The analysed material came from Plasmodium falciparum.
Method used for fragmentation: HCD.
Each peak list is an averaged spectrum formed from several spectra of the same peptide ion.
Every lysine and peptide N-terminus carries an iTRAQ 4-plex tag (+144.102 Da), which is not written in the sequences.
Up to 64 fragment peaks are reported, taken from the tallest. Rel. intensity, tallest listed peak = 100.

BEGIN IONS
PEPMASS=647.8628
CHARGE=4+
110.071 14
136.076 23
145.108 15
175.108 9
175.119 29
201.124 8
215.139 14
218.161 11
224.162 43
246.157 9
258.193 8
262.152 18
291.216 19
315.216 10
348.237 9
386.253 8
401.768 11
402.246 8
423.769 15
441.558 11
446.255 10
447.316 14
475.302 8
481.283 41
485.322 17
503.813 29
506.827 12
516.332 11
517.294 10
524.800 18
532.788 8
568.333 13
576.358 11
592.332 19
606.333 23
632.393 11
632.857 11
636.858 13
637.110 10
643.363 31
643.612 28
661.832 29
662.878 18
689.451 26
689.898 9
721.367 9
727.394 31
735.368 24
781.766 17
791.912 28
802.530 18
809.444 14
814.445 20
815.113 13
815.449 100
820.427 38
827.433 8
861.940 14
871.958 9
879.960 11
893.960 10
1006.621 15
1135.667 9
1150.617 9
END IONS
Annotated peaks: y1 +R at 175.119 | y2 +K at 447.316 | y2²⁺ at 224.162 | y3 +E at 576.358 | y4 +L at 689.451 | y5 +I at 802.530 | y5²⁺ at 401.768 | y6²⁺ +F at 475.302 | y7 +G at 1006.621 | y7²⁺ at 503.813 | y8 +E at 1135.667 | y8²⁺ at 568.333 | y9²⁺ +E at 632.857 | y12²⁺ +SYL at 814.445 | y13²⁺ +D at 871.958 | y18³⁺ at 781.766 | b1 +T at 246.157 | b6²⁺ at 423.769 | b7²⁺ +D at 481.283 | b8²⁺ +S at 524.800 | b9²⁺ +Y at 606.333 | b10²⁺ +L at 662.878 | b11²⁺ +E at 727.394 | b12²⁺ +E at 791.912 | b13²⁺ +G at 820.427 | b14²⁺ +F at 893.960 | a1 at 218.161 | parent-H2O⁴⁺ at 643.363 | parent-NH3⁴⁺ at 643.612 | internal TI at 215.139 | internal EK at 402.246 | imm Y at 136.076 | whole tag at 145.108
ID: TGGTIKDSYLEEGFILEKR (almost certain, 99%)
Modifications: only the fixed ones
Formula: C108[13C]9H190N27[15N]3O35
Theoretical neutral mass: 2587.4223 Da
Share of listed intensity explained: 58%
Cleavages seen: 14 of 18
Order taken from the database: G2-K6